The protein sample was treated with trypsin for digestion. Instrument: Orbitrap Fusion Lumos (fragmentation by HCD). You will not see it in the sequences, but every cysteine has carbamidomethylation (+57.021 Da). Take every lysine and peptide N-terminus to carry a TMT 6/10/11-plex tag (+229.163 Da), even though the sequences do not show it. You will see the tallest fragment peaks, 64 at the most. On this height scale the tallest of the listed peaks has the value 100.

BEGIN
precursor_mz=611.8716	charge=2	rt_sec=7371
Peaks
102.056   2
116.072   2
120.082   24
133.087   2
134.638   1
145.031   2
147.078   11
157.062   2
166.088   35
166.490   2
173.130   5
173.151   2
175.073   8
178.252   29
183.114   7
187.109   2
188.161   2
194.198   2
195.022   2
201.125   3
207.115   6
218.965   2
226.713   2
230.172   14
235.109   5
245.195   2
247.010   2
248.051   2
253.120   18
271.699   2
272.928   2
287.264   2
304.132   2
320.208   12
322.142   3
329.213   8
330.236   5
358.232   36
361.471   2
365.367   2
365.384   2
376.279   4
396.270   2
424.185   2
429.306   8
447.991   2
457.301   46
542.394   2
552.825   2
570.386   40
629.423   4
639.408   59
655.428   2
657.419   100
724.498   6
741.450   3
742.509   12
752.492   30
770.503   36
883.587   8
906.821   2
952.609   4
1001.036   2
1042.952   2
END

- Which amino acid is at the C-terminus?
  F = phenylalanine.

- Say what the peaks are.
  120.082 -> imm(F), 147.078 -> int(SS-CO), 157.062 -> int(SS-H2O), 166.088 -> y1, 173.130 -> int(IS-CO), 175.073 -> int(SS), 183.114 -> int(IS-H2O), 201.125 -> int(IS), 230.172 -> whole tag, 235.109 -> y2-H2O, 253.120 -> y2, 322.142 -> y3-H2O, 330.236 -> a1, 358.232 -> b1, 429.306 -> a2, 457.301 -> b2, 542.394 -> a3, 570.386 -> b3, 629.423 -> a4, 639.408 -> b4-H2O, 657.419 -> b4, 742.509 -> a5, 752.492 -> b5-H2O, 770.503 -> b5, 883.587 -> b6, 952.609 -> b7-H2O

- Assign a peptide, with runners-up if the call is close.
  QVISIISSF
Certainty: 99%

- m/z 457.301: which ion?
  You are looking at b2 at m/z 457.301, which corresponds to the first 2 residues (QV), charge 1+.

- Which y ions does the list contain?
  y1 and y2.